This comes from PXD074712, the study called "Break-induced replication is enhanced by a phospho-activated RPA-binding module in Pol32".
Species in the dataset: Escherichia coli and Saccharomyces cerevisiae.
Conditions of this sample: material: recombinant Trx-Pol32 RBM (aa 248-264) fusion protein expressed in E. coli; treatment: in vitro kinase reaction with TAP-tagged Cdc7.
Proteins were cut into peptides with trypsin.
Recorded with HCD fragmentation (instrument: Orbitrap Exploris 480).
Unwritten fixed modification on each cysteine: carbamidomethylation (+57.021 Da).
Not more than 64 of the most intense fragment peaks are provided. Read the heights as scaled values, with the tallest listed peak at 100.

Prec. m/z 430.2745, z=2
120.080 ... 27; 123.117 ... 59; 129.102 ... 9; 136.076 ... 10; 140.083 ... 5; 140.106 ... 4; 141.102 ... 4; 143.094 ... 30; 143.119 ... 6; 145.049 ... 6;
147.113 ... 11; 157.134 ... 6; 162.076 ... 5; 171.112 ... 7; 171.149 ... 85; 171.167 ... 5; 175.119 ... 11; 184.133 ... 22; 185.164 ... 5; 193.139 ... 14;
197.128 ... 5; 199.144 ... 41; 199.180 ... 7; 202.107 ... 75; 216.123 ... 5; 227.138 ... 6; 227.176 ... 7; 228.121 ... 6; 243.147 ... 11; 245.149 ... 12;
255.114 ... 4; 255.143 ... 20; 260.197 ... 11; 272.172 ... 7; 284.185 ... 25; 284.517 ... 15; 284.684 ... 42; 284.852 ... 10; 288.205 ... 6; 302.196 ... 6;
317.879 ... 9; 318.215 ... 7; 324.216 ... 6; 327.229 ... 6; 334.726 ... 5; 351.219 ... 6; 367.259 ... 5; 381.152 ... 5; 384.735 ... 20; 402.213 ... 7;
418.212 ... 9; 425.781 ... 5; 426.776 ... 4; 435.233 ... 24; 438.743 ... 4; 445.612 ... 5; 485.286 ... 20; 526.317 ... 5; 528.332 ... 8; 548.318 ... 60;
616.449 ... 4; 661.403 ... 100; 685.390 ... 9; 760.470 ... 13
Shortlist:
1) VVILYPR (prob. 0.99)
Modifications: none; Calculated mass: 858.5327 Da; Mass error: +2.0 ppm; Intensity explained: 38%; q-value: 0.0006; Species: Escherichia coli; Measured neutral mass: 858.534 Da
Fragment matches:
120.080 ... 27 <?>; 123.117 ... 59 <?>; 129.102 ... 9 <?>; 136.076 ... 10 <imm Y>; 140.083 ... 5 <?>; 140.106 ... 4 <?>; 141.102 ... 4 <?>; 143.094 ... 30 <?>; 143.119 ... 6 <?>; 145.049 ... 6 <?>;
147.113 ... 11 <?>; 157.134 ... 6 <?>; 162.076 ... 5 <?>; 171.112 ... 7 <?>; 171.149 ... 85 <a(2)+>; 171.167 ... 5 <?>; 175.119 ... 11 <y(1)+>; 184.133 ... 22 <?>; 185.164 ... 5 <?>; 193.139 ... 14 <?>;
197.128 ... 5 <?>; 199.144 ... 41 <b(2)+>; 199.180 ... 7 <?>; 202.107 ... 75 <?>; 216.123 ... 5 <?>; 227.138 ... 6 <?>; 227.176 ... 7 <?>; 228.121 ... 6 <?>; 243.147 ... 11 <?>; 245.149 ... 12 <?>;
255.114 ... 4 <?>; 255.143 ... 20 <y(2)-NH3+>; 260.197 ... 11 <?>; 272.172 ... 7 <y(2)+>; 284.185 ... 25 <?>; 284.517 ... 15 <?>; 284.684 ... 42 <?>; 284.852 ... 10 <?>; 288.205 ... 6 <?>; 302.196 ... 6 <?>;
317.879 ... 9 <?>; 318.215 ... 7 <?>; 324.216 ... 6 <?>; 327.229 ... 6 <?>; 334.726 ... 5 <?>; 351.219 ... 6 <?>; 367.259 ... 5 <?>; 381.152 ... 5 <?>; 384.735 ... 20 <?>; 402.213 ... 7 <?>;
418.212 ... 9 <y(3)-NH3+>; 425.781 ... 5 <?>; 426.776 ... 4 <?>; 435.233 ... 24 <y(3)+>; 438.743 ... 4 <?>; 445.612 ... 5 <?>; 485.286 ... 20 <?>; 526.317 ... 5 <?>; 528.332 ... 8 <?>; 548.318 ... 60 <y(4)+>;
616.449 ... 4 <?>; 661.403 ... 100 <y(5)+>; 685.390 ... 9 <?>; 760.470 ... 13 <y(6)+>